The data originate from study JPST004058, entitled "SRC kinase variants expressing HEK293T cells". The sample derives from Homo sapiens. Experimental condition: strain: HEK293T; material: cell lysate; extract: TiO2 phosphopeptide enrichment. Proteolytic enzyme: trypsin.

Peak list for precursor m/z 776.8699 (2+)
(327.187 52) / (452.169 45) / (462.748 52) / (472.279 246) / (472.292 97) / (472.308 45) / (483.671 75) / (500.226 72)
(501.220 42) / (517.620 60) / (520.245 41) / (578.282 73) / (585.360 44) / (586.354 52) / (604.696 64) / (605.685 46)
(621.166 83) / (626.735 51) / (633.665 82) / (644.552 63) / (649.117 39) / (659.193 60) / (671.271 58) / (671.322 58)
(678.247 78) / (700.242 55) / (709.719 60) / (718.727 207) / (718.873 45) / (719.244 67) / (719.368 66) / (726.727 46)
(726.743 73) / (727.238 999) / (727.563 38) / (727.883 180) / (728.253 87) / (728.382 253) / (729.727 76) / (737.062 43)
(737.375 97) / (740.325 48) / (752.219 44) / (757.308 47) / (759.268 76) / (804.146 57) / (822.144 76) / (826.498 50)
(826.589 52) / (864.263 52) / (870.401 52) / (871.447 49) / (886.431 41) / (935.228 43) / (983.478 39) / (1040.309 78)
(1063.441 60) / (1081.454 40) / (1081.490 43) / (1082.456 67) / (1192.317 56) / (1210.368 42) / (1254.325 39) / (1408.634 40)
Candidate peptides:
* PFGS(+79.97)EEQLLPVEK	low
Observed mass: 1551.725 Da
Peaks accounted for: 472.28 is y4, 585.36 is y5, 727.24 is b6, 727.88 is p-H3PO4 2+, 728.38 is p-H3PO4 2+ iso1, 757.31 is b7-H3PO4, 826.50 is y7, 870.40 is b8-H3PO4, 983.48 is b9-H3PO4, 1063.44 is b9-H2O, 1081.45 is b9